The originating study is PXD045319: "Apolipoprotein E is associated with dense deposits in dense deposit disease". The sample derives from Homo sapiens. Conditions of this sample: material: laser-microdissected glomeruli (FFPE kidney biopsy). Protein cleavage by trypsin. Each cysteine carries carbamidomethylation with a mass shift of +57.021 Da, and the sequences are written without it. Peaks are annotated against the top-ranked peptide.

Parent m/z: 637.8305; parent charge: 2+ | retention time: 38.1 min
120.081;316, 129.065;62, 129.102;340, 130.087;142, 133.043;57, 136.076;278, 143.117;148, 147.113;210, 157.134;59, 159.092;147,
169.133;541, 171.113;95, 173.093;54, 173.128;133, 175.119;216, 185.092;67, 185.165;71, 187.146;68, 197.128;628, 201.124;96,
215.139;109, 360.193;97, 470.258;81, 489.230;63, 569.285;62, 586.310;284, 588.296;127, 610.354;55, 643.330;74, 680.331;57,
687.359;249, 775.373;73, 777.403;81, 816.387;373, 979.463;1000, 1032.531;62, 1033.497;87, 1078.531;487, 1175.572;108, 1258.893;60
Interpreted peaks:
175.119	y1 +R
586.310	y5
687.359	y6 +T
816.387	y7 +E
979.463	y8 +Y
1078.531	y9 +V
1175.572	y10 +P
197.128	b2 +VP
588.296	b5 +VYE
569.285	y5-NH3
169.133	a2
129.065	int(AG)
360.193	int(PVY)
489.230	int(PVYE)
136.076	imm(Y)
159.092	imm(W)
Proposed peptides:
#1 VPVYETPAGWR | 99%
Calculated mass: 1273.6455 Da
Intensity explained: 65%
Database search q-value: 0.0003
Protein match: Phosphoglucomutase-like protein 5 (PGM5, Q15124)
Neutral mass: 1273.646 Da
Order not fixed by the main ion series: P7-W10